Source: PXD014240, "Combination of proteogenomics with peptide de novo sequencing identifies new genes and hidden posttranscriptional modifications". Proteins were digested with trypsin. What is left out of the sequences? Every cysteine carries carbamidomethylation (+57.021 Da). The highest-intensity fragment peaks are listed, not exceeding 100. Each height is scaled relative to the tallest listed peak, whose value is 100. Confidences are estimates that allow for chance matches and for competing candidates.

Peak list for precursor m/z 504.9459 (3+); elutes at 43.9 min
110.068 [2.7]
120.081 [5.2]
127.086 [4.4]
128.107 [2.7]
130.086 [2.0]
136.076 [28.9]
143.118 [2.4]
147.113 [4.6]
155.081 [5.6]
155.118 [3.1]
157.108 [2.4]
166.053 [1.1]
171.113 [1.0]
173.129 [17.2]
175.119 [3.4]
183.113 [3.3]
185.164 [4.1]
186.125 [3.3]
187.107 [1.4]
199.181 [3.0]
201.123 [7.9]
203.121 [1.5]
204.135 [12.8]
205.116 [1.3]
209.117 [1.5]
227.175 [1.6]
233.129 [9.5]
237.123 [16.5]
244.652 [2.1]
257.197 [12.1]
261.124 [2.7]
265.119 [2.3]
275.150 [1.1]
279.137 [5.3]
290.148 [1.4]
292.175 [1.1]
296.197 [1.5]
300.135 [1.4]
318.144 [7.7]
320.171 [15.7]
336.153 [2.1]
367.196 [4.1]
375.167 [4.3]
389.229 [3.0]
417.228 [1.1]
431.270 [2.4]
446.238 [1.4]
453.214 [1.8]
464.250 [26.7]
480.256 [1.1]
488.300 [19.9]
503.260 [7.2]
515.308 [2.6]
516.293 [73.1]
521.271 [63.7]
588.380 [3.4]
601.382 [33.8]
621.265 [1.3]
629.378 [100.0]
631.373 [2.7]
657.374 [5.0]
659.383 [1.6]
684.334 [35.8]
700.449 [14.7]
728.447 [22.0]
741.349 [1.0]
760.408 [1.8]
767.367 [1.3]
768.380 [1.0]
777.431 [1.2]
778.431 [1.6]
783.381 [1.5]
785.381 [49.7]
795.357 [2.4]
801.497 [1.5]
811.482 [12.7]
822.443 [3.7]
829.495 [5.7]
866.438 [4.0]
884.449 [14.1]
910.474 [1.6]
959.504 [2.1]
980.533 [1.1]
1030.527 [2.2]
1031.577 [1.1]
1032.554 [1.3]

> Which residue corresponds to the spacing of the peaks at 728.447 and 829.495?
Difference 101.048, in line with threonine (T) (residue mass 101.048).

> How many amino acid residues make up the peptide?
Its length is 13 residues.

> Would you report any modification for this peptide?
No.

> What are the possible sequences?
RYPVLVTYGPYGK
ID confidence: confident, 99%
Runners-up: nothing close

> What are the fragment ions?
mz,ion
147.113,y1
204.135,y2
367.196,y3
464.250,y4
521.271,y5
684.334,y6
785.381,y7
884.449,y8
320.171,b2
417.228,b3
209.117,b3²⁺
516.293,b4
629.378,b5
728.447,b6
829.495,b7
130.086,y1-NH3
186.125,y2-H2O
187.107,y2-NH3
446.238,y4-H2O
767.367,y7-H2O
866.438,y8-H2O
811.482,b7-H2O
1031.577,b9-H2O
1032.554,b9-NH3
292.175,a2
389.229,a3
488.300,a4
601.382,a5
700.449,a6
801.497,a7
127.086,int. GP-CO
155.081,int. GP
233.129,int. YP-CO
237.123,int. TY-CO
261.124,int. YP
265.119,int. TY
318.144,int. YGP
375.167,int. GPYG
136.076,Y immonium
Another precursor seems to contribute: SIGLIAHYLDQKR (3+, m/z 505.29): y1 175.119, b2 201.123, y3 431.270, y5 659.383, y6 822.443, y7 959.504